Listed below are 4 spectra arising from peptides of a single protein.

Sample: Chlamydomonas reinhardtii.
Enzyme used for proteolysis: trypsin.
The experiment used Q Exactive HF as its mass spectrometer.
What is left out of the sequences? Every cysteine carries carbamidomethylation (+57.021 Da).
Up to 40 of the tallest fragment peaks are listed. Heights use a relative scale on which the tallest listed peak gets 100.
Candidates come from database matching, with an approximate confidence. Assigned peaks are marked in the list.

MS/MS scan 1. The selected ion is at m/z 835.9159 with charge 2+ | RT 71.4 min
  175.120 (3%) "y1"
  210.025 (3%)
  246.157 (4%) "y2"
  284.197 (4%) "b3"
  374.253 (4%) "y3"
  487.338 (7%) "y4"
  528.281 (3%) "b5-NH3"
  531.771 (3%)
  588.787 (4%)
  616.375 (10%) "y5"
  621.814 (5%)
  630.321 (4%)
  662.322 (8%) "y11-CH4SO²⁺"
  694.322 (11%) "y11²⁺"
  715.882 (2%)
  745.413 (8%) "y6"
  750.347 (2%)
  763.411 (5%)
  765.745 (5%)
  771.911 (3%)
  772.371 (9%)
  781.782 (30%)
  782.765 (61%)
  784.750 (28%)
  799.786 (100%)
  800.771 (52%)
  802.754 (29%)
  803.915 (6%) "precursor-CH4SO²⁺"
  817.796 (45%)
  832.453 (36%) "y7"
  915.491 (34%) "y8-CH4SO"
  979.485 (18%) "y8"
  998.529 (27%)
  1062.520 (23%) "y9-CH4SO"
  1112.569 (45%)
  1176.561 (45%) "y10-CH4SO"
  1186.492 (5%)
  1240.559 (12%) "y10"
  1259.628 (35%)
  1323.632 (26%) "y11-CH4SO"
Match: LGIFNM(+15.99)M(+15.99)SEELKAR
Confidence: 99%

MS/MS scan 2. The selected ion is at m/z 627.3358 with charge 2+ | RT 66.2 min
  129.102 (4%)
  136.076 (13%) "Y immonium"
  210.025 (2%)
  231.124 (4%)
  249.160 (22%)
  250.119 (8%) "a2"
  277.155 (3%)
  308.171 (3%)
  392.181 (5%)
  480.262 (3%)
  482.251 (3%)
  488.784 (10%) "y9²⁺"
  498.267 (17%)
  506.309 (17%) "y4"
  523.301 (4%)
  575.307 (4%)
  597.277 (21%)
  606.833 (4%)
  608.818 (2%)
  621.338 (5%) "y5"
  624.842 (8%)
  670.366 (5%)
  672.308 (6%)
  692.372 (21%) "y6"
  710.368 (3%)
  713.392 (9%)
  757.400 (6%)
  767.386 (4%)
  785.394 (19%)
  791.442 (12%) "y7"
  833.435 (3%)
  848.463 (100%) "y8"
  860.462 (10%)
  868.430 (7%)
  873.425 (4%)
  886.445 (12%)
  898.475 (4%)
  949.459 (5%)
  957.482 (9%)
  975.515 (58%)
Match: NYKGVADAFIR
Confidence: 99%

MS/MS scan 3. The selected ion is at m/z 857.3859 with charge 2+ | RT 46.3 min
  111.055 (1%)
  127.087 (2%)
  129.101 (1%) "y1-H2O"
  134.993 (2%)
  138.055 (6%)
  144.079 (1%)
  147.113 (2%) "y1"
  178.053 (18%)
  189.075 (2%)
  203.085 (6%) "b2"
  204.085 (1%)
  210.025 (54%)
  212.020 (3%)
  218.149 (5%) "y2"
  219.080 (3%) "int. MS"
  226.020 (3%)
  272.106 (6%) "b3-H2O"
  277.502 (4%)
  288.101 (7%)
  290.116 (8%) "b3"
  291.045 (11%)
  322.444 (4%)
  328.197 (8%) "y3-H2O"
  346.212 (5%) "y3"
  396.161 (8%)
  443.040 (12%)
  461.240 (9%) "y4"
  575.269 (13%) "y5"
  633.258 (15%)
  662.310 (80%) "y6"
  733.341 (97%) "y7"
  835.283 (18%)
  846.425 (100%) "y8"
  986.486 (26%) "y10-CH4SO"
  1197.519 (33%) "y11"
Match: AMSLNM(+15.99)GM(+15.99)LASNDQAK
Confidence: 99%

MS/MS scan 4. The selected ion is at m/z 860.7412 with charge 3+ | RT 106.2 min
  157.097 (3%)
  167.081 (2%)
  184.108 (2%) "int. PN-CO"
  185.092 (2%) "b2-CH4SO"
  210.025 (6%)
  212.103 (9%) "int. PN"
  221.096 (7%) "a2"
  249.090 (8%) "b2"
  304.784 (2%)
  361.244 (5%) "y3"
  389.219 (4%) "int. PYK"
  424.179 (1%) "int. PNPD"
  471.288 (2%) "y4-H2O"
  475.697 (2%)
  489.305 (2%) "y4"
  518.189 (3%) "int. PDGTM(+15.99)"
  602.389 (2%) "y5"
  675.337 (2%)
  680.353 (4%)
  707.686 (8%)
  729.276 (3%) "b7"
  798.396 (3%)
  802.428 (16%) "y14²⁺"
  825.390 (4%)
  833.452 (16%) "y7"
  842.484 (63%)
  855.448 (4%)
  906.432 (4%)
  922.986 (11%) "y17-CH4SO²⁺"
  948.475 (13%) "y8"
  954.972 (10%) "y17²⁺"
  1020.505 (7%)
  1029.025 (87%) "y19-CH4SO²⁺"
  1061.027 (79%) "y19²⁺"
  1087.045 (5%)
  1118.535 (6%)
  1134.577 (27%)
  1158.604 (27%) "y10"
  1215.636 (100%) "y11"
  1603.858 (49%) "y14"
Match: M(+15.99)TPNPDGTM(+15.99)PYKGPIDCALQTLK
Confidence: 99%

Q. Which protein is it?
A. Mitochondrial substrate carrier protein (CHLRE_16g672650v5, A0A2K3CVN0).

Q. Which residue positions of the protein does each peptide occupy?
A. LGIFNMMSEELKAR (60-73), NYKGVADAFIR (122-132), AMSLNMGMLASNDQAK (153-168), MTPNPDGTMPYKGPIDCALQTLK (212-234).

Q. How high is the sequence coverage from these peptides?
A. Covered residues: 64/275 (23%).